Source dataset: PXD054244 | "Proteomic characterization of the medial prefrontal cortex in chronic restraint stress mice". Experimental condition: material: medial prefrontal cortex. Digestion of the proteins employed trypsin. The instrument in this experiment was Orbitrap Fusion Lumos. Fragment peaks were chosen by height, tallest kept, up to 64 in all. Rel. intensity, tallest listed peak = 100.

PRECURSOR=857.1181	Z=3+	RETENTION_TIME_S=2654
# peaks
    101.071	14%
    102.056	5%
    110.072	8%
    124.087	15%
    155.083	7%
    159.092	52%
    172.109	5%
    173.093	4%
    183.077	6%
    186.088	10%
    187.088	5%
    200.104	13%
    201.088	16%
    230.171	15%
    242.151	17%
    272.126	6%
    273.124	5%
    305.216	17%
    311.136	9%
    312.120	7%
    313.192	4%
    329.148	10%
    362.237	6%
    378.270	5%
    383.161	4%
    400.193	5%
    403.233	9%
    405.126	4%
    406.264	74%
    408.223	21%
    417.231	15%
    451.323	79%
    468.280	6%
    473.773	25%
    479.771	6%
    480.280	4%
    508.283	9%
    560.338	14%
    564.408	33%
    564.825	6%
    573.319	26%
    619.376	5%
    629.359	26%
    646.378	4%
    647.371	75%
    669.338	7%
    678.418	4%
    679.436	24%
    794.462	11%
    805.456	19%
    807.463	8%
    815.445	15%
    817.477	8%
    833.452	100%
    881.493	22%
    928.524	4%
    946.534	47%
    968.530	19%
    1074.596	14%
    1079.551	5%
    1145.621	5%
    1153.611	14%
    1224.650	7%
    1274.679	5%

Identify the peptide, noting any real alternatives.
[+304.2071]-TPGSWLQAEAAGQSSDDIK[+304.2071] (prob. 99%)

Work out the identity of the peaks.
451.323: y1 | 564.408: y2 | 679.436: y3 | 794.462: y4 | 881.493: y5 | 968.530: y6 | 1153.611: y8 | 1224.650: y9 | 406.264: b1 | 560.338: b3 | 647.371: b4 | 833.452: b5 | 946.534: b6 | 1074.596: b7 | 1145.621: b8 | 1274.679: b9 | 1079.551: y7-17 | 629.359: b4-18 | 815.445: b5-18 | 928.524: b6-18 | 378.270: a1 | 619.376: a4 | 805.456: a5 | 155.083: int PG | 172.109: int QA-28 | 173.093: int AE-28 | 183.077: int AE-18 | 186.088: int GQ | 200.104: int QA | 201.088: int AE | 242.151: int LQ | 272.126: int AEA | 311.136: int QAE-18 | 329.148: int QAE | 405.126: int SSDD | 669.338: int PGSWLQ | 101.071: imm Q | 102.056: imm E | 159.092: imm W | 305.216: tag ion

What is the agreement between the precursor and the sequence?
Since the calculated m/z is 857.1178, the error works out to +0.3 ppm.